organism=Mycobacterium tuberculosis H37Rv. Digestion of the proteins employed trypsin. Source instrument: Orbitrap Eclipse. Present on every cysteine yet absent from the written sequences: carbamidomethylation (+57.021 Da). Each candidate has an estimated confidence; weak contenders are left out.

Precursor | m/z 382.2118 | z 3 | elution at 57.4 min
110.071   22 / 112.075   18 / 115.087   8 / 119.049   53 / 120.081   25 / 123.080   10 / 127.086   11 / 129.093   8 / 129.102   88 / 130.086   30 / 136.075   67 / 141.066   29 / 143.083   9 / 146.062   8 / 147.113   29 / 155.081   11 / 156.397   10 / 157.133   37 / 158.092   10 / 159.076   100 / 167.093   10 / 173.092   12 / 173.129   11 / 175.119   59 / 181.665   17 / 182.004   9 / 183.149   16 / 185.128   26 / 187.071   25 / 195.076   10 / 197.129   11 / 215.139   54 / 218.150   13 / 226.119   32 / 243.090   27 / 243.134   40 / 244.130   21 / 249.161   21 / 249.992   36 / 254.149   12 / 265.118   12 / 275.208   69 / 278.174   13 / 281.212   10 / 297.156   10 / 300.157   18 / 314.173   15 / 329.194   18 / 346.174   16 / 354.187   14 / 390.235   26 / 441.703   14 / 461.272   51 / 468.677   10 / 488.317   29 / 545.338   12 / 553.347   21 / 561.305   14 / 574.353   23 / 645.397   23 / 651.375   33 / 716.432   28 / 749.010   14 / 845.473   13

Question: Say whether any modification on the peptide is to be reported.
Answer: No, nothing to report.

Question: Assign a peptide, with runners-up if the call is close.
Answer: DALEAALADKK - 0.99

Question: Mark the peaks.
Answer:
a2	159.076
y1-H2O	129.102
y2	275.208
y4	461.272
y1-NH3	130.086
y1	147.113
y7	716.432
y3	390.235
b2	187.071
y6	645.397
y5	574.353
b3	300.157
internal ALE	314.173
y8	845.473